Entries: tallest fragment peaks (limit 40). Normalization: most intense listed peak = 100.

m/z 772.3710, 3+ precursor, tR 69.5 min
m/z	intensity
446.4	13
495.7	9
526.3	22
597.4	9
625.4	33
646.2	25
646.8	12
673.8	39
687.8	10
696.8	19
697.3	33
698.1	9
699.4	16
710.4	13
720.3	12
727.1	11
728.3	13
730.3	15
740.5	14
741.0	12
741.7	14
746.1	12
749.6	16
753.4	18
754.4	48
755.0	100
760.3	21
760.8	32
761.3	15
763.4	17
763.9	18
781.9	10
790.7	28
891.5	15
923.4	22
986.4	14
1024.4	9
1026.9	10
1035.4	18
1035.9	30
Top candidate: [+304.2071]-DDLSGVVDDATYNDDAVAR (strong, 90%)
PTMs: a TMTpro tag on the N-terminus | Error: +1.1 ppm | Cleavages seen: 7 of 18 | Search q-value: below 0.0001 | Measured neutral mass: 2314.091 Da
Identified fragments: {"646.2": "y6", "760.3": "y7", "923.4": "y8", "1024.4": "y9", "790.7": "y15^2", "891.5": "b6", "697.3": "b11^2", "1035.9": "b17^2"}

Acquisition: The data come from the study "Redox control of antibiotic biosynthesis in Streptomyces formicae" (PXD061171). Organism: Streptomyces formicae. Recorded for this sample: material: whole-cell biomass; medium: SFM agar; time: 5 days growth. The peptides result from digestion with trypsin. How were the spectra acquired? On Orbitrap Eclipse, using CID. Fragments were measured at unit resolution, so match them within 0.5 m/z.